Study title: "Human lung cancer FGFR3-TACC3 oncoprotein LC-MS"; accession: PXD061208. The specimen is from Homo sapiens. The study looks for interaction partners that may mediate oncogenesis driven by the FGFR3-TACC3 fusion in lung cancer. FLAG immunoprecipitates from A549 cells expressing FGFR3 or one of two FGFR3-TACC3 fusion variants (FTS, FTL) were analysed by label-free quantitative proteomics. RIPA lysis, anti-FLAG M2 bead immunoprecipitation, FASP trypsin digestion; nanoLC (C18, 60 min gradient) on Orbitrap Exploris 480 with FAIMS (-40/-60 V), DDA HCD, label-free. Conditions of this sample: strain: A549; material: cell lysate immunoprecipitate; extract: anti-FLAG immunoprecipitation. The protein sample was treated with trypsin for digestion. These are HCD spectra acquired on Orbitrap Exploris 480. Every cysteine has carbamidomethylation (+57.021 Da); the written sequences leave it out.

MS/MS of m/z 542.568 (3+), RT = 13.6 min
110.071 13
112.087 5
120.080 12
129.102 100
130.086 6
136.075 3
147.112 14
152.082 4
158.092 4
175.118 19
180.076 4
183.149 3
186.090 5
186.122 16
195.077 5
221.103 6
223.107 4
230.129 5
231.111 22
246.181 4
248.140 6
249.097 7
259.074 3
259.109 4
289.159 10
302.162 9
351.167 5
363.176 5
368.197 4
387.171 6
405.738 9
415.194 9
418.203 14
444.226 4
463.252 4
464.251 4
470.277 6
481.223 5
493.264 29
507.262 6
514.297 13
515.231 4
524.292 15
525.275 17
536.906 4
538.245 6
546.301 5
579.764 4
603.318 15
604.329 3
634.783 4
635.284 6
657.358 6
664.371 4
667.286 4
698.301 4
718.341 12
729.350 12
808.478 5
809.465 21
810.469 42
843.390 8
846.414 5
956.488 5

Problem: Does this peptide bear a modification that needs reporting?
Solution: Yes, the following: oxidation on M4.

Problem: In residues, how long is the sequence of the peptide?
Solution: 13 residues in total.

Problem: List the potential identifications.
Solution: QFQM[+15.9949]NDQDGKENR (prob. 99%)

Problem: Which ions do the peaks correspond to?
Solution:
m/z 112.087: Imm-R-NH3
m/z 120.080: Imm-F
m/z 158.092: y1-NH3+
m/z 175.118: y1+
m/z 248.140: a2+
m/z 259.109: b2-NH3+
m/z 289.159: y2+
m/z 302.162: y5++
m/z 351.167: y6-NH3++
m/z 387.171: b3-NH3+
m/z 415.194: y7-NH3++
m/z 418.203: y3+
m/z 481.223: y8++
m/z 538.245: y9++
m/z 546.301: y4+
m/z 603.318: y5+
m/z 667.286: y11-NH3++
m/z 718.341: y6+
m/z 846.414: y7+

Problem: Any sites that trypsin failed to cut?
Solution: 1, C-terminal to K10.

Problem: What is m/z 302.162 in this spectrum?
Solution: Ion: y5++. m/z: 302.162. Corresponds to the last 5 residues (GKENR), charge 2+.

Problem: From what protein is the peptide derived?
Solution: Protein PRRC2B (PRRC2B, Q5JSZ5), residues 318 to 330.